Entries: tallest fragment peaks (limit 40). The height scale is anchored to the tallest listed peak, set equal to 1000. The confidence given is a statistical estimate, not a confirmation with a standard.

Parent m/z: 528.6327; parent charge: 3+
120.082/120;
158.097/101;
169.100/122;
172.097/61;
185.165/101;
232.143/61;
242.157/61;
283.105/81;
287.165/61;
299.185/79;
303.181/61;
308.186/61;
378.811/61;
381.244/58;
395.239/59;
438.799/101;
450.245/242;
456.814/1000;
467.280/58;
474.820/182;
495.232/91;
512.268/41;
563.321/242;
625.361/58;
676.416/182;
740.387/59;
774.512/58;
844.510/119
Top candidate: VLQGNLDPALLFAGR [0.99]
Theoretical neutral mass: 1582.8831 Da
Precursor mass error: -4.3 ppm
Intensity explained: 35%
Bond coverage: 7 of 14
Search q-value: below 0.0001
Protein match: Uroporphyrinogen decarboxylase (hemE, Q8NT75)
Protein's organism: Corynebacterium glutamicum
Precursor neutral mass: 1582.876 Da
Residues whose order the peaks leave open: V1-L6, P8-A9, G14-R15
Annotated peaks: [(232.14, "y2"), (303.18, "y3"), (450.25, "y4"), (563.32, "y5"), (676.42, "y6"), (844.51, "y8"), (625.36, "b6"), (740.39, "b7"), (185.17, "a2"), (120.08, "immonium F")]

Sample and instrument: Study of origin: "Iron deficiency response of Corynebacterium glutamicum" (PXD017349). The sample was sourced from Corynebacterium glutamicum ATCC 13032. The proteins underwent trypsin digestion. Instrument = TripleTOF 6600.